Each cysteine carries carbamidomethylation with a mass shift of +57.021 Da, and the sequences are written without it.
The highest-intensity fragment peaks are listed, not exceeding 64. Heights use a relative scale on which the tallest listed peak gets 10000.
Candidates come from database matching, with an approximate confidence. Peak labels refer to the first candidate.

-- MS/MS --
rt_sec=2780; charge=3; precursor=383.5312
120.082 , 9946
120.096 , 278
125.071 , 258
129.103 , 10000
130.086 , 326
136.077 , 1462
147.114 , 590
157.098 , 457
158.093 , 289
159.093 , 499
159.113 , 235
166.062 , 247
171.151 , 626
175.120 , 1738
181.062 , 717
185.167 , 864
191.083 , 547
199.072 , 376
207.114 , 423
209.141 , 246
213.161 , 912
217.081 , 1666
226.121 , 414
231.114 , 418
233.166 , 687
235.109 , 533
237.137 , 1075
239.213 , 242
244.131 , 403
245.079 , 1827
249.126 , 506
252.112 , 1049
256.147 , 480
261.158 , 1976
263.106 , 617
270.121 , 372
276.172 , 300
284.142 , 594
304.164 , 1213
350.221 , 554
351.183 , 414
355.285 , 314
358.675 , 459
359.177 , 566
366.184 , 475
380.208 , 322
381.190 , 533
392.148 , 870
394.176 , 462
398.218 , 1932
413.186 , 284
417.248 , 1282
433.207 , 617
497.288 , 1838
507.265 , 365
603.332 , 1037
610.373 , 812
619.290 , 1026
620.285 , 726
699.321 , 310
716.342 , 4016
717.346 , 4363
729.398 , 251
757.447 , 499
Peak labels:
- 147.11: y1 +K
- 261.16: y2 +N
- 398.22: y3 +H
- 497.29: y4 +V
- 610.37: y5 +I
- 757.45: y6 +F
- 263.11: b2 +FD
- 392.15: b3 +E
- 129.10: y1-H2O
- 130.09: y1-NH3
- 244.13: y2-NH3
- 380.21: y3-H2O
- 381.19: y3-NH3
- 235.11: a2
- 350.22: int. IVH
- 351.18: int. VHN
- 120.08: imm. F
Possible peptides:
1. FDEFIVHNK (confidence 99%)
Elemental formula: C54H77N13O15
Matched intensity: 46%
Bonds covered: 7 of 8
Order not shown by the fragments: F1-D2

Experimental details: Protease: trypsin. These are HCD spectra acquired on Orbitrap Fusion Lumos.